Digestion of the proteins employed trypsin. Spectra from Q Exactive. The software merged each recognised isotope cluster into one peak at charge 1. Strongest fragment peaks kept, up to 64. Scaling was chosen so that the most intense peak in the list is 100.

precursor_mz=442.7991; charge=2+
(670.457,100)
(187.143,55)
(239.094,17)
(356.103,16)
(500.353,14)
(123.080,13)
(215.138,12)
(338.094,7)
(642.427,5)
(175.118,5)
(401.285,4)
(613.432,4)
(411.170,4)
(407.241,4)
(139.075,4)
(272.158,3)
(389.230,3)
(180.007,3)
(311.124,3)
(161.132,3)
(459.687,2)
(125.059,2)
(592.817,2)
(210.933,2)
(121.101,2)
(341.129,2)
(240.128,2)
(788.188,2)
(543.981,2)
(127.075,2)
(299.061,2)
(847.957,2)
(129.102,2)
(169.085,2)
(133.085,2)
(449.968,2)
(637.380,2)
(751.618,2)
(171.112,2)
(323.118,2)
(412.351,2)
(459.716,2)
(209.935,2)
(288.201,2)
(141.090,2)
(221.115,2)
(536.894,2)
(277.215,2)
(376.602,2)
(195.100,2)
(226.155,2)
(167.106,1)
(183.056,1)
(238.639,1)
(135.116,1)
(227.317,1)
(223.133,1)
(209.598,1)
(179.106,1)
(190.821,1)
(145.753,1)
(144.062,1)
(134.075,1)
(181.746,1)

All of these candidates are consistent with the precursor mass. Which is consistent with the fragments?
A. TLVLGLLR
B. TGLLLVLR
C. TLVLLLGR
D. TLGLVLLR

TLGLVLLR, labeled D.

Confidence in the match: 99%
Annotation:
- 171.112: internal-LG
- 175.118: y1
- 187.143: a2
- 215.138: b2
- 272.158: b3
- 288.201: y2
- 401.285: y3
- 500.353: y4
- 613.432: y5
- 670.457: y6